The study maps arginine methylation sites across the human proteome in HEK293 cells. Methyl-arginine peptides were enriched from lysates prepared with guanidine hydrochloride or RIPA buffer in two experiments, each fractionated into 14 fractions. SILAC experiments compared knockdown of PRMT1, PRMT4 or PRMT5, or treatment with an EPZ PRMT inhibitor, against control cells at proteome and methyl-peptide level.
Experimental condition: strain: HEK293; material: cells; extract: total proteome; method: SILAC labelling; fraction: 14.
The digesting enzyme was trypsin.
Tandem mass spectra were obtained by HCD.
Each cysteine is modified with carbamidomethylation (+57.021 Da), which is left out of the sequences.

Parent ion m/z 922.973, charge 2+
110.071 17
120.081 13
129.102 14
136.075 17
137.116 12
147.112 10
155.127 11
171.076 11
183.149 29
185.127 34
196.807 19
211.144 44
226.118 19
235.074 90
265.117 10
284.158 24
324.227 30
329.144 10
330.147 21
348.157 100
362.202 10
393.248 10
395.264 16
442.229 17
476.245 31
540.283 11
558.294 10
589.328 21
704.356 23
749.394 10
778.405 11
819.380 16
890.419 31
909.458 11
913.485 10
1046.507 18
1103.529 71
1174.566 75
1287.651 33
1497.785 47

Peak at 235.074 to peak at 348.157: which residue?
The step is 113.083; leucine or isoleucine (L/I) has residue mass 113.084 and matches it.

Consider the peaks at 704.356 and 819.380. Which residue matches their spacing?
The spacing of 115.024 matches aspartate (D), whose residue mass is 115.027.

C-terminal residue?
Lysine, symbol K.

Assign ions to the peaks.
y1 +K 147.112, y3 +TN 362.202, y4 +N 476.245, y5 +I 589.328, y6 +D 704.356, y7 +D 819.380, y8 +A 890.419, y10 +GV 1046.507, y11 +G 1103.529, y12 +A 1174.566, y13 +L 1287.651, y15 +PL 1497.785, y15++ 749.394, b2 +M(ox)S 235.074, b3 +L 348.157, b5 +PL 558.294, y1-H2O 129.102, b2-CH4SO 171.076, b3-CH4SO 284.158, b3-H2O 330.147, b5-H2O 540.283, int. LP-CO 183.149, int. LA 185.127, int. LP 211.144, int. LPL 324.227, int. PLLA 395.264

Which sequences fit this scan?
M(ox)SLPLLAGGVADDINTNK
Estimated confidence: 0.99
Lower-ranked matches: n/a

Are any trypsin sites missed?
The peptide contains none.

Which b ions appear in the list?
b2, b3 and b5.